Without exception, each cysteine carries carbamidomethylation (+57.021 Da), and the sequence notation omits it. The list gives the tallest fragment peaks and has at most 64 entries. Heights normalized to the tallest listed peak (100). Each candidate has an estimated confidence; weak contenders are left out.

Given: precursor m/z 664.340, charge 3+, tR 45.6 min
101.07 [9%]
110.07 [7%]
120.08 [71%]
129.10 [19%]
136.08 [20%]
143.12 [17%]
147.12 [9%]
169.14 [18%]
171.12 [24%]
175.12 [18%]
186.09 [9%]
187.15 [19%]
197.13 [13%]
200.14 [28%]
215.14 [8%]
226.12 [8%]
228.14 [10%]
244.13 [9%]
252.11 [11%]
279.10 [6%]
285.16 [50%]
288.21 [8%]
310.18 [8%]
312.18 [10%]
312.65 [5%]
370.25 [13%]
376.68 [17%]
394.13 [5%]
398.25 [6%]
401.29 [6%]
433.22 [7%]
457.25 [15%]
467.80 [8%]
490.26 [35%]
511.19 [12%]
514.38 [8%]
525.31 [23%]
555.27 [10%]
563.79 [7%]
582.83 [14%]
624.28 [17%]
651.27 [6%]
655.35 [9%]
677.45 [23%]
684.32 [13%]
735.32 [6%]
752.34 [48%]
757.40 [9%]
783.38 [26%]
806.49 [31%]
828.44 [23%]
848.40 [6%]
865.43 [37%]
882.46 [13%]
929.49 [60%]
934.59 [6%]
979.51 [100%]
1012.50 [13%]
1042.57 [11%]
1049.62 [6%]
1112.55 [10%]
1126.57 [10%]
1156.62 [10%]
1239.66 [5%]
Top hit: NHSGDIQLFPVVENEHR [99%]
Mods: none
Molecular formula: C86H131N27O28
Matched intensity: 50%
Bond coverage: 12 of 16
Protein: N5-carboxyaminoimidazole ribonucleotide synthase (purK, A0A1D2K8D7)
Protein positions: 198-214
Species: Brochothrix thermosphacta
Order taken from the database: N1-H2, S3-D5, N14-E15
Annotated peaks: 175.12 -> y1 +R, 312.18 -> y2 +H, 555.27 -> y4 +NE, 684.32 -> y5 +E, 783.38 -> y6 +V, 882.46 -> y7 +V, 979.51 -> y8 +P, 490.26 -> y8^2, 1126.57 -> y9 +F, 563.79 -> y9^2, 1239.66 -> y10 +L, 252.11 -> b2 +NH, 511.19 -> b5 +SGD, 624.28 -> b6 +I, 312.65 -> b6^2, 752.34 -> b7 +Q, 376.68 -> b7^2, 865.43 -> b8 +L, 433.22 -> b8^2, 1012.50 -> b9 +F, 735.32 -> b7-NH3, 848.40 -> b8-NH3, 169.14 -> int PV-CO, 197.13 -> int PV, 101.07 -> imm Q, 110.07 -> imm H, 120.08 -> imm F
Likely interfering peptide: VANITANSVFYK, charge 2, m/z 663.87; its peaks: 147.12 -> y1, 171.12 -> b2, 285.16 -> b3, 310.18 -> y2, 398.25 -> b4, 457.25 -> y3, 757.40 -> y6, 828.44 -> y7, 929.49 -> y8, 1042.57 -> y9, 1156.62 -> y10

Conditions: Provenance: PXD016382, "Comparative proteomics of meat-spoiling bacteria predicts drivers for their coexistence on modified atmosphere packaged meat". Sample conditions: material: bacterial cells; medium: meat simulation medium; time: exponential growth phase. The peptides come from proteins digested with trypsin. Instrument = Q Exactive HF-X; fragmentation = HCD.